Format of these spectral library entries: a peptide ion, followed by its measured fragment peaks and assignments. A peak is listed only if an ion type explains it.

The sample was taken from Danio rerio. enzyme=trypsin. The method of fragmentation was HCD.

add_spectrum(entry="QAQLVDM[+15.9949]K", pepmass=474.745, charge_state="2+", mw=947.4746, mz=[101.071, 129.103, 130.086, 147.113, 172.109, 182.093, 183.077, 200.104, 230.151, 263.071, 294.149, 310.152, 311.136, 328.163, 345.178, 366.193, 409.176, 423.236, 424.221, 444.246, 465.742, 508.244, 522.305, 557.331, 621.330, 637.332, 685.390, 732.367], intensity=[77, 95, 33, 48, 39, 44, 47, 32, 43, 11, 79, 20, 100, 10, 26, 9, 49, 21, 9, 30, 19, 39, 12, 24, 25, 41, 10, 11], ion=["a1", "y1-H2O", "y1-NH3", "y1", "a2", "b2-H2O", "b2-NH3", "b2", "y2-CH4SO", "int DM[+15.9949]", "y2", "b3-H2O", "b3-NH3", "b3", "y3-CH4SO", "y6-H2O^2", "y3", "b4-H2O", "b4-NH3", "y4-CH4SO", "precursor-H2O^2", "y4", "b5-H2O", "y5-CH4SO", "y5", "b6-H2O", "y6-CH4SO", "y6-NH3"])
Confidence: secure, 99%

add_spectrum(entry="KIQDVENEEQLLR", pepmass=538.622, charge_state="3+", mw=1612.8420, mz=[158.093, 175.120, 288.204, 343.162, 401.288, 485.274, 512.319, 529.347, 584.341, 658.390, 713.387, 787.433, 827.429, 901.472], intensity=[18, 100, 35, 12, 45, 32, 19, 69, 28, 66, 21, 20, 18, 19], ion=["y1-NH3", "y1", "y2", "int QDV", "y3", "b4", "y4-NH3", "y4", "b5", "y5", "b6", "y6", "b7", "y7"])
Confidence: secure, 99%

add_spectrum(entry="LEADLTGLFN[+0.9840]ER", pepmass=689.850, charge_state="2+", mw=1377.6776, mz=[173.093, 175.119, 183.077, 187.072, 201.088, 201.124, 215.140, 229.119, 243.135, 298.104, 300.157, 304.162, 314.172, 316.115, 419.189, 429.199, 566.258, 679.344, 736.366, 795.428, 837.414, 950.499, 1065.525, 1136.565, 1265.608], intensity=[5, 17, 4, 4, 8, 8, 55, 5, 52, 7, 5, 100, 8, 9, 12, 14, 12, 5, 30, 23, 40, 20, 17, 41, 9], ion=["int EA-CO", "y1", "int EA-H2O", "int AD", "int EA", "int DL-CO", "a2", "int DL", "b2", "int EAD-H2O", "int ADL", "y2", "b3", "int EAD", "y3", "b4", "y4", "y5", "y6", "b8-H2O", "y7", "y8", "y9", "y10", "y11"])
Confidence: secure, 99%

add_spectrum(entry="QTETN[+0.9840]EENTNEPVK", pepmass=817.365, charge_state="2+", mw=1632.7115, mz=[169.134, 197.129, 202.119, 212.104, 213.088, 216.098, 217.082, 230.114, 231.098, 244.093, 245.077, 246.181, 328.115, 341.146, 342.129, 343.235, 346.125, 442.195, 443.178, 454.267, 472.278, 557.221, 558.208, 586.321, 686.269, 687.368, 784.388, 801.412, 808.360, 912.436, 913.428, 929.354, 930.455, 1041.483, 1059.497, 1144.438, 1157.503, 1174.524, 1257.563, 1258.555, 1273.484, 1275.574, 1386.606, 1404.617, 1505.659], intensity=[14, 13, 16, 28, 36, 9, 9, 31, 10, 8, 10, 10, 8, 17, 12, 100, 6, 7, 12, 21, 15, 14, 6, 20, 10, 31, 10, 36, 79, 9, 11, 6, 39, 13, 38, 9, 7, 59, 6, 8, 23, 55, 9, 40, 11], ion=["int PV-CO", "int PV", "a2", "b2-H2O", "b2-NH3", "int NT", "int TN[+0.9840]", "b2", "int TE", "int EN", "int N[+0.9840]E", "y2", "int ETN[+0.9840]-H2O", "b3-H2O", "b3-NH3", "y3", "int ETN[+0.9840]", "b4-H2O", "b4-NH3", "y4-H2O", "y4", "b5-H2O", "b5-NH3", "y5", "b6-H2O", "y6", "y7-NH3", "y7", "precursor-H2O^2", "y8-H2O", "y8-NH3", "b8-H2O", "y8", "y9-H2O", "y9", "b10-H2O", "y10-NH3", "y10", "y11-H2O", "y11-NH3", "b11-H2O", "y11", "y12-H2O", "y12", "y13"])
Confidence: secure, 99%

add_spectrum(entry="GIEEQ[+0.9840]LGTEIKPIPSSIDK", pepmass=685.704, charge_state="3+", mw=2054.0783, mz=[159.077, 171.113, 213.088, 215.140, 231.098, 241.082, 242.187, 243.134, 259.093, 262.140, 270.109, 288.120, 300.156, 339.239, 370.125, 375.225, 388.136, 401.204, 411.188, 429.198, 462.257, 492.792, 500.236, 530.247, 540.231, 549.288, 558.240, 628.330, 646.342, 664.379, 683.884, 692.890, 749.432, 804.949, 813.953, 838.469, 856.479, 869.470, 878.475, 933.990, 942.996, 943.497, 984.575, 1097.660, 1226.703, 1327.754, 1384.771], intensity=[5, 61, 10, 9, 21, 29, 8, 8, 31, 33, 15, 16, 14, 5, 17, 7, 17, 16, 5, 6, 9, 6, 14, 6, 5, 6, 5, 7, 100, 7, 5, 34, 26, 10, 17, 7, 97, 7, 19, 14, 24, 33, 37, 16, 10, 7, 19], ion=["int GT", "b2", "int TE-H2O", "int IE-CO", "int TE", "int EE-H2O", "int IK", "int IE", "int EE", "y2", "int GTE-H2O", "int GTE", "b3", "int IKP", "int EEQ[+0.9840]-H2O", "y3", "int EEQ[+0.9840]", "a4", "b4-H2O", "b4", "y4", "y9^2", "int PSSID", "a5", "b5-H2O", "y5", "b5", "y6-H2O", "y6", "y12^2", "y13-H2O^2", "y13^2", "y14^2", "y15-H2O^2", "y15^2", "y8-H2O", "y8", "y16-H2O^2", "y16^2", "y17-H2O^2", "y17^2", "y17^2 iso1", "y9", "y10", "y11", "y12", "y13"])
Confidence: secure, 99%